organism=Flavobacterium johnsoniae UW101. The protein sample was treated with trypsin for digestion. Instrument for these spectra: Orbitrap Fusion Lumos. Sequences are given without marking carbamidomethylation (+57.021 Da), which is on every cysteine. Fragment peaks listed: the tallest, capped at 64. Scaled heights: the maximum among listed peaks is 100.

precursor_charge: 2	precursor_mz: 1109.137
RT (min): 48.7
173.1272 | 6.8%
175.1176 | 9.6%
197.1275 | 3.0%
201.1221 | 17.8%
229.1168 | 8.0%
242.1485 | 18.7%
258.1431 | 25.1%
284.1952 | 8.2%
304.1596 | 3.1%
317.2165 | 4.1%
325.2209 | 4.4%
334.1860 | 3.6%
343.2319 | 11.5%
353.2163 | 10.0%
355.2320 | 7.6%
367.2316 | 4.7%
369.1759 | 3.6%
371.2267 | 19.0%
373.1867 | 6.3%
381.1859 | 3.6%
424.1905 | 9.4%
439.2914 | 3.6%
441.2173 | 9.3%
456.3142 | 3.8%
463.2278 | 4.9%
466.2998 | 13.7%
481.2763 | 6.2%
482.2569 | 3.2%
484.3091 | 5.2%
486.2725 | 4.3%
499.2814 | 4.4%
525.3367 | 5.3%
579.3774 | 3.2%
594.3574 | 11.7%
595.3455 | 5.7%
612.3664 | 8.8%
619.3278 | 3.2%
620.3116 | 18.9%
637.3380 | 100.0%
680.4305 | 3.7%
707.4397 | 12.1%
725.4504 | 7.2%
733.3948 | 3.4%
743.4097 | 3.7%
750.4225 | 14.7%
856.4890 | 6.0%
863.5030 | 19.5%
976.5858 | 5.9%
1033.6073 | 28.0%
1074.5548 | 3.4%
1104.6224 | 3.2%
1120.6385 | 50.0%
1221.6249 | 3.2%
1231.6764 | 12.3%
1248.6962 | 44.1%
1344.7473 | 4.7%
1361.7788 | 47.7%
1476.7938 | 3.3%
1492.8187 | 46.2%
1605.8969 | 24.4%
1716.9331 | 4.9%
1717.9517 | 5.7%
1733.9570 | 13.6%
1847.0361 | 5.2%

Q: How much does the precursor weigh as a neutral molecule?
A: The neutral mass is 2216.259 Da, from (m/z − 1.00728) × 2.

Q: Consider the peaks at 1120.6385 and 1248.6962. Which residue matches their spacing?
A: Observed 128.0577, residue mass 128.0586, matched to glutamine (Q).

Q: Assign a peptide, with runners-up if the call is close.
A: TVGLLQLMLQSGILIPVHER [secure]

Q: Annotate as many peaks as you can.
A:
- y1, 175.1176
- y2, 304.1596
- y3, 441.2173
- y5, 637.3380
- y6, 750.4225
- y7, 863.5030
- y8, 976.5858
- y9, 1033.6073
- y10, 1120.6385
- y11, 1248.6962
- y12, 1361.7788
- y13, 1492.8187
- y14, 1605.8969
- y15, 1733.9570
- y16, 1847.0361
- b2, 201.1221
- b3, 258.1431
- b4, 371.2267
- b5, 484.3091
- b6, 612.3664
- b7, 725.4504
- b8, 856.4890
- y3-NH3, 424.1905
- y5-H2O, 619.3278
- y5-NH3, 620.3116
- y6-NH3, 733.3948
- y11-NH3, 1231.6764
- y12-NH3, 1344.7473
- y15-NH3, 1716.9331
- b4-H2O, 353.2163
- b5-H2O, 466.2998
- b6-H2O, 594.3574
- b6-NH3, 595.3455
- b7-H2O, 707.4397
- a2, 173.1272
- a4, 343.2319
- a5, 456.3142
- internal PV, 197.1275
- internal LQ, 242.1485
- internal GLL, 284.1952
- internal PVH, 334.1860
- internal LLQ, 355.2320
- internal QLM, 373.1867
- internal PVHE, 463.2278
- internal LQLM, 486.2725

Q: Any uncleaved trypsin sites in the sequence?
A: No.

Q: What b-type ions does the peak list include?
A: b2, b3, b4, b5, b6, b7 and b8.

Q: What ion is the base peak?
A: The peak at m/z 637.3380 is the ion y5, which here means the last 5 residues (PVHER), charge 1+.